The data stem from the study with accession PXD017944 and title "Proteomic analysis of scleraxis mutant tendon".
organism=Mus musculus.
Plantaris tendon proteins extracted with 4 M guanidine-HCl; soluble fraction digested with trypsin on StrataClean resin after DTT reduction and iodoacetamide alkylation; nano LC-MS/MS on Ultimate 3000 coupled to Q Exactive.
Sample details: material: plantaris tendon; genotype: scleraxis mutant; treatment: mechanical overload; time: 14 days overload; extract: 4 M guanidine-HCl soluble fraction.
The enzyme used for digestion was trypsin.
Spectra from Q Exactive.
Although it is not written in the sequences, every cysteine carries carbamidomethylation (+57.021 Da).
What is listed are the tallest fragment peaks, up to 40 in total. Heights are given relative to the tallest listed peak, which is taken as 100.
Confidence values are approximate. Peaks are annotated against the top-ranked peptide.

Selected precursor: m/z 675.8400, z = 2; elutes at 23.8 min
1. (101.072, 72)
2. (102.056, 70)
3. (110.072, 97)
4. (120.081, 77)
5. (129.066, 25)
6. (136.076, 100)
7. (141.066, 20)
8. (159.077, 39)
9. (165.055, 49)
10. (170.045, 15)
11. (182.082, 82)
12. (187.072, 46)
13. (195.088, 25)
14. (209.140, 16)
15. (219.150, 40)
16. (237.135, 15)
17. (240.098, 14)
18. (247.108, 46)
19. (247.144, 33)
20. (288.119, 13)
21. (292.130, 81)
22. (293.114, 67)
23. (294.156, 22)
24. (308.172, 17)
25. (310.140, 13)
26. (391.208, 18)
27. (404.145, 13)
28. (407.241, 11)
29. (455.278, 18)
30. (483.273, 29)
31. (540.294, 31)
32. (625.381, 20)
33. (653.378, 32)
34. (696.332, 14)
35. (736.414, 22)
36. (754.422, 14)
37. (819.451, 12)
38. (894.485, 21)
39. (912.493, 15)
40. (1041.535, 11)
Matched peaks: 182.082 -> y1 +Y, 310.140 -> y2 +Q, 247.144 -> b2 +FV, 483.273 -> b4 +VH, 540.294 -> b5 +G, 653.378 -> b6 +L, 754.422 -> b7 +T, 912.493 -> b9 +TG, 1041.535 -> b10 +E, 292.130 -> y2-H2O, 293.114 -> y2-NH3, 736.414 -> b7-H2O, 894.485 -> b9-H2O, 219.150 -> a2, 455.278 -> a4, 625.381 -> a6, 141.066 -> TG-H2O internal, 159.077 -> TG internal, 187.072 -> GE internal, 195.088 -> HG internal, 209.140 -> VH-CO internal, 237.135 -> VH internal, 288.119 -> TGE internal, 294.156 -> VHG internal, 308.172 -> HGL internal, 407.241 -> VHGL internal, 101.072 -> imm(Q), 102.056 -> imm(E), 110.072 -> imm(H), 120.081 -> imm(F), 136.076 -> imm(Y)
Rank 1: FVVHGLTTGEQY
Posterior probability: 99%
PTMs: none
Precursor error: +2.9 ppm
Bonds covered: 8 of 11
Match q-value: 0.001
Species: Mus musculus
Termini: one end was not made by the enzyme
Stretches of unproven order: F1-V2, V3-H4, T8-G9